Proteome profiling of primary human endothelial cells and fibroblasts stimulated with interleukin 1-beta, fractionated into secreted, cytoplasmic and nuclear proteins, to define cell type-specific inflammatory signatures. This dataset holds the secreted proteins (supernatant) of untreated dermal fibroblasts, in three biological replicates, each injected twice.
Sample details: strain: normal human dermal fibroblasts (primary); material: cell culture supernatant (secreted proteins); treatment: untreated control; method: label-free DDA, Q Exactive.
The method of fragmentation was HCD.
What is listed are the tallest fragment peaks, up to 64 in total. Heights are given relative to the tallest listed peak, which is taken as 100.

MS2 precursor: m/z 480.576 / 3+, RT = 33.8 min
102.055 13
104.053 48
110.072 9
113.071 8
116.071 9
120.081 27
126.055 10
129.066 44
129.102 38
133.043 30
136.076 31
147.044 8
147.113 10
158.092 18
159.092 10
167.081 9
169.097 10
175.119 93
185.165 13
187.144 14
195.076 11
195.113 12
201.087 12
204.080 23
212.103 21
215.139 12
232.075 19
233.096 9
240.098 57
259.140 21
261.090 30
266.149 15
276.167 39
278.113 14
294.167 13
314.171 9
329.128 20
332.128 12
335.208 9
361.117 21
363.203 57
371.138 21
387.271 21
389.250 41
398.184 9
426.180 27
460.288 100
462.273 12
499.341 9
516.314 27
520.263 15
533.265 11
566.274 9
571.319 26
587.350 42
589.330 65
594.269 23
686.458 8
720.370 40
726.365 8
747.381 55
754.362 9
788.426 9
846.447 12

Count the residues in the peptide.
Length: 13 residues.

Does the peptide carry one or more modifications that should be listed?
Yes, the peptide has carbamidomethylation on C1 and carbamidomethylation on C8.

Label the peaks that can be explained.
y1 +R	175.119
y3 +LV	387.271
y4 +E	516.314
y5 +A	587.350
y6 +C(cam)	747.381
y7 +V	846.447
b2 +C(cam)A	232.075
b3 +P	329.128
b4 +P	426.180
b6 +PA	594.269
y1-17	158.092
a1	133.043
a2	204.080
a4	398.184
a6	566.274
APP internal	266.149
AEL internal	314.171
C(cam)AE internal	361.117
APPP internal	363.203
PPPAV internal	462.273
Imm-E	102.055

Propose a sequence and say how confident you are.
C(cam)APPPAVC(cam)AELVR - 0.99

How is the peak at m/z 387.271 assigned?
What appears at m/z 387.271 is y3, namely the last 3 residues (LVR), charge 1+.

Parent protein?
Insulin-like growth factor-binding protein 3 (IGFBP3, P17936), residues 51 to 63.